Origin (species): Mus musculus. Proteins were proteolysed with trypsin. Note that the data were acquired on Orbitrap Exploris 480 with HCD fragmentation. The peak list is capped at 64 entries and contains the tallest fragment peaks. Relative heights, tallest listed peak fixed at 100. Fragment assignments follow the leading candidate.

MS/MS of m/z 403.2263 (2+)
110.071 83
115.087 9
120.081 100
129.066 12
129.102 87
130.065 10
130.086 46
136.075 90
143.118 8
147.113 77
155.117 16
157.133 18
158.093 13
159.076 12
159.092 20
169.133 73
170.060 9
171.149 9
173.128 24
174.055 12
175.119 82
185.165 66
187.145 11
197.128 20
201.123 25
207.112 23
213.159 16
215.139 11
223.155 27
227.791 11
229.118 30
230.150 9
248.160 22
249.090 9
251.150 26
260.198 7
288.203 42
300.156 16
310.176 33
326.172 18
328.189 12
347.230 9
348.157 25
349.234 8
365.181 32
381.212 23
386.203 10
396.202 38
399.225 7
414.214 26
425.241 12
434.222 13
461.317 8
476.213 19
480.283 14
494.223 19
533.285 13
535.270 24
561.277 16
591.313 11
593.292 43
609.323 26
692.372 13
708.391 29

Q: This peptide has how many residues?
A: Number of residues: 7.

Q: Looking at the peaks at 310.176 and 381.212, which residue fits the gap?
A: The two peaks differ by 71.036; this matches alanine (A), residue mass 71.037.

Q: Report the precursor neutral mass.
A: 804.438 Da [(m/z − 1.00728) × 2].

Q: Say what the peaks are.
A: y1 +K = 147.113, y2 +Y = 310.176, y3 +A = 381.212, y4 +V = 480.283, y5 +E = 609.323, y6 +V = 708.391, b2 +PV = 197.128, b3 +E = 326.172, b4 +V = 425.241, y1-H2O = 129.102, y1-NH3 = 130.086, y5-H2O = 591.313, a2 = 169.133, int EVA = 300.156, int VEV = 328.189, int VEVA = 399.225, immonium Y = 136.075

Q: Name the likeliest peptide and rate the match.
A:
1. PVEVAYK | 0.99